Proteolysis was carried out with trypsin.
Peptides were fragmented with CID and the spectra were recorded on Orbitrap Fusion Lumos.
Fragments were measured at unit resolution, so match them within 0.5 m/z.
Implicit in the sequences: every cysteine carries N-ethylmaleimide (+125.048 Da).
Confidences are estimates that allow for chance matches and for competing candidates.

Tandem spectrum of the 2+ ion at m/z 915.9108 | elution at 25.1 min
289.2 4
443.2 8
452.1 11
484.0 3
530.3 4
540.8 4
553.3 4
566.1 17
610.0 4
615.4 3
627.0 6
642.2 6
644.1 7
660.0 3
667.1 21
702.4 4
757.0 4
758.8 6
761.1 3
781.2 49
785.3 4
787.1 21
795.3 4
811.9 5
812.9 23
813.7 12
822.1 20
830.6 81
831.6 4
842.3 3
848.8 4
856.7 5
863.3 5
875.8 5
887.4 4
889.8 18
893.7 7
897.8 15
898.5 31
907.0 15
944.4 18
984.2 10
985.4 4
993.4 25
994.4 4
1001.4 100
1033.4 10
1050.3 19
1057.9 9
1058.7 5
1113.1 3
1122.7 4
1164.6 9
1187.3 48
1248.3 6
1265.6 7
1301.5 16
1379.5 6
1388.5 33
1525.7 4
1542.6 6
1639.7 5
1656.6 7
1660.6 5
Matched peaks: 289.2 is y2 +NR; 452.1 is y3 +Y; 566.1 is y4 +N; 667.1 is y5 +T; 781.2 is y6 +N; 944.4 is y7 +Y; 1001.4 is y8 +G; 1187.3 is y9 +W; 1301.5 is y10 +N; 1388.5 is y11 +S; 758.8 is y12^2 +Q; 787.1 is y13^2 +G; 1660.6 is y14 +S; 443.2 is b5; 530.3 is b6 +S; 644.1 is b7 +N; 887.4 is b9 +WG; 1050.3 is b10 +Y; 1164.6 is b11 +N; 1265.6 is b12 +T; 1379.5 is b13 +N; 1542.6 is b14 +Y; 1656.6 is b15 +N; 984.2 is y8-NH3; 822.1 is y14-H2O^2; 1033.4 is b10-NH3; 1525.7 is b14-NH3; 1639.7 is b15-NH3; 830.6 is b8 or y14^2; 907.0 is precursor-H2O^2; 985.4 is y8-NH3+i
Top candidate: AVSGQSNWGYNTNYNR 99%
Modifications: none | Chemical formula: C78H111N25O27 | Calculated monoisotopic mass: 1829.8081 Da | Intensity explained: 70% | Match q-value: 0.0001 | Observed mass: 1829.807 Da | Order taken from the database: A1-V2